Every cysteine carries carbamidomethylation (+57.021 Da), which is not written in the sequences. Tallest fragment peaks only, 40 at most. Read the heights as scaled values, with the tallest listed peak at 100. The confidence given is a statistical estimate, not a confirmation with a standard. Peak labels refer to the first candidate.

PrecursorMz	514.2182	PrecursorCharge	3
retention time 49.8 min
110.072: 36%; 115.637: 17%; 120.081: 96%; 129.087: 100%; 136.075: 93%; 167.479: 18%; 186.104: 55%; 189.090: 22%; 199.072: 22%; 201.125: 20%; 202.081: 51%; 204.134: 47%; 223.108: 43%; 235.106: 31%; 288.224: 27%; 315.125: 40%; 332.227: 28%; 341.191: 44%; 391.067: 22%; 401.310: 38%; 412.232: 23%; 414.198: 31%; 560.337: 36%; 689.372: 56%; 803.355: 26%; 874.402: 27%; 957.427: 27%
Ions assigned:
204.134	y2
341.191	y3
412.232	y4
803.355	y7
874.402	y8
110.072	imm. H
120.081	imm. F
Match: AGDFEM(+15.99)ADFEAHGK (confidence 90%)
PTMs: oxidation on M6
Monoisotopic mass: 1539.6300 Da
Mass error: +1.8 ppm
Matched intensity: 28%
Bond coverage: 5 of 13
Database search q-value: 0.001
Protein: Oligoendopeptidase F, putative (SPD_1571, A0A0H2ZPT7)
Residues: 173-186
Precursor neutral mass: 1539.633 Da

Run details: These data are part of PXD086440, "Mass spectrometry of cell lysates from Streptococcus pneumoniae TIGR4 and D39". The study covers Streptococcus pneumoniae TIGR4 and Streptococcus pneumoniae D39. Recorded for this sample: strain: D39; genotype: wild type; material: cell lysate; extract: size-exclusion fractions 4-5, >10 kDa, SDS-PAGE band. The proteins were cleaved with trypsin. Source instrument: Q Exactive HF.